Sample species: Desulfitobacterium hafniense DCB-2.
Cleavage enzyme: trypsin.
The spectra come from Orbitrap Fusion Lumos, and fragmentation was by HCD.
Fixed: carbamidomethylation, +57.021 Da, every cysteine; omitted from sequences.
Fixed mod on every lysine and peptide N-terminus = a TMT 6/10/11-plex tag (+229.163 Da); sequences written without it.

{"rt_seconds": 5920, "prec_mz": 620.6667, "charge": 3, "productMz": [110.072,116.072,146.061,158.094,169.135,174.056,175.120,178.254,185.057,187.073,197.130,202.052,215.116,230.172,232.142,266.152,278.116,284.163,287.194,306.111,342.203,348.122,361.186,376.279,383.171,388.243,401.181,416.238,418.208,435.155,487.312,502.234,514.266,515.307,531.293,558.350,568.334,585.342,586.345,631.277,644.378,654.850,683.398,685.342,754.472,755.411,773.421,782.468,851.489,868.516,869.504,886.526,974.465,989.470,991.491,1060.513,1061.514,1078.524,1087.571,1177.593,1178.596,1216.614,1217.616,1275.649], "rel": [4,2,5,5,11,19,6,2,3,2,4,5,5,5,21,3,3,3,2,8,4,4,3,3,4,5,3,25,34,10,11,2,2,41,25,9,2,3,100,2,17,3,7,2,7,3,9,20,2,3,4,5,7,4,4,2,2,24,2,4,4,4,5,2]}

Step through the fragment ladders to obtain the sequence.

Precursor record: m/z 620.6667 | charge 3+ | neutral mass 1858.978 Da.

Take water plus a proton (19.018) as the start and read the y series from the C-terminus:
y1 175.120: +156.102 = R
y2 232.142: +57.022 = G
y3 361.186: +129.044 = E
y4 418.208: +57.022 = G
y5 531.293: +113.085 = L/I
y6 644.378: +113.085 = L/I
y7 773.421: +129.043 = E
y? 991.491: +218.070 = a mass that would fit A + M(+15.99), or M + S
y? 1078.524: +87.033 = S
y? 1177.593: +99.069 = V
Step from the last y ion to MH+: 682.39 = a gap, left open

b series (read from the N-terminus; start 1.007, a proton):
b1 287.194: +286.187 = G with the terminal +229.16
b2 416.238: +129.044 = E
b3 515.307: +99.069 = V
b4 586.345: +71.038 = A
b5 683.398: +97.053 = P
b6 782.468: +99.070 = V
b7 869.504: +87.036 = S
b? 1087.571: +218.067 = a mass that would fit A + M(+15.99), or M + S
b? 1216.614: +129.043 = E

Partial sequence: GEVAPVS[218.067]ELLGEGR. L = Leu or Ile.

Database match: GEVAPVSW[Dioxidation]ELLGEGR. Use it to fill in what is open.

W[Dioxidation] accounts for the 218.067 gap (calc. 218.069).
Whole peptide: calculated 1858.963 Da, measured 1858.978.

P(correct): 90%
Fragment annotation:
| m/z | ion |
|---|---|
| 175.120 | y1 |
| 232.142 | y2 |
| 361.186 | y3 |
| 418.208 | y4 |
| 531.293 | y5 |
| 266.152 | y5++ |
| 644.378 | y6 |
| 773.421 | y7 |
| 991.491 | y8 |
| 1078.524 | y9 |
| 1177.593 | y10 |
| 287.194 | b1 |
| 416.238 | b2 |
| 515.307 | b3 |
| 586.345 | b4 |
| 683.398 | b5 |
| 782.468 | b6 |
| 869.504 | b7 |
| 1087.571 | b8 |
| 1216.614 | b9 |
| 158.094 | y1-NH3 |
| 215.116 | y2-NH3 |
| 401.181 | y4-NH3 |
| 514.266 | y5-NH3 |
| 755.411 | y7-H2O |
| 974.465 | y8-NH3 |
| 1060.513 | y9-H2O |
| 568.334 | b4-H2O |
| 851.489 | b7-H2O |
| 388.243 | a2 |
| 487.312 | a3 |
| 558.350 | a4 |
| 754.472 | a6 |
| 169.135 | PV-CO internal |
| 187.073 | GE internal |
| 197.130 | PV internal |
| 278.116 | SW[Dioxidation]-CO internal |
| 284.163 | PVS internal |
| 306.111 | SW[Dioxidation] internal |
| 348.122 | W[Dioxidation]E internal |
| 435.155 | SW[Dioxidation]E internal |
| 502.234 | PVSW[Dioxidation] internal |
| 631.277 | PVSW[Dioxidation]E internal |
| 230.172 | whole tag |
| 1061.514 | y9-H2O iso1 |
| 1178.596 | y10 iso1 |
| 1217.616 | b9 iso1 |